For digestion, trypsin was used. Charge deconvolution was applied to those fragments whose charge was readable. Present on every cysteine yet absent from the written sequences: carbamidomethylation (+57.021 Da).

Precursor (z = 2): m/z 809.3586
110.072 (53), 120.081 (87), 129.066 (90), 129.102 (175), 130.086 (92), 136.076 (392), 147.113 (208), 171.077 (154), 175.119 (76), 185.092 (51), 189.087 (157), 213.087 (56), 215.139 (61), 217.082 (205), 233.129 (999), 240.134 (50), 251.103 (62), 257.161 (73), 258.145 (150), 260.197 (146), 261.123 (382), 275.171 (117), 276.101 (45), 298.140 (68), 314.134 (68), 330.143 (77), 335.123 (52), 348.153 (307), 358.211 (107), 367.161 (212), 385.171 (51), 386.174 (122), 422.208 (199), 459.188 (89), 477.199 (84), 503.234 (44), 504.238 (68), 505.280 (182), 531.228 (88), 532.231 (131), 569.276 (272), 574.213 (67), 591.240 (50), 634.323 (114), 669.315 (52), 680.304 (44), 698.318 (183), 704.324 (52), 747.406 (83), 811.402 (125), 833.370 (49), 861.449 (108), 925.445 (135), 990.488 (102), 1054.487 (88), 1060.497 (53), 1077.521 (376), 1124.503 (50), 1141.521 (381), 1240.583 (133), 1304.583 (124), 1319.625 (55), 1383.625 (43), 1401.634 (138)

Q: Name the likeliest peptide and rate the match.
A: TDPYSENLEFM[Oxidation]QK
Match probability: 0.99
Next best: none

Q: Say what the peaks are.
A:
120.081 imm(F)
129.102 y1-H2O
130.086 y1-NH3
136.076 imm(Y)
147.113 y1
189.087 a2
217.082 b2
257.161 y2-H2O
258.145 y2-NH3
275.171 y2
314.134 b3
330.143 internal PYS-H2O
348.153 internal PYS
358.211 y3-CH4SO
422.208 y3
459.188 b4-H2O
477.199 b4
505.280 y4-CH4SO
569.276 y4
591.240 internal PYSEN
634.323 y5-CH4SO
680.304 y5-H2O
698.318 y5
704.324 internal PYSENL
747.406 y6-CH4SO
811.402 y6
861.449 y7-CH4SO
925.445 y7
990.488 y8-CH4SO
1054.487 y8
1077.521 y9-CH4SO
1124.503 y9-NH3
1141.521 y9
1240.583 y10-CH4SO
1304.583 y10
1383.625 y11-H2O
1401.634 y11

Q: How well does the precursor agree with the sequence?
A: Expected m/z 809.3587; deviation -0.1 ppm.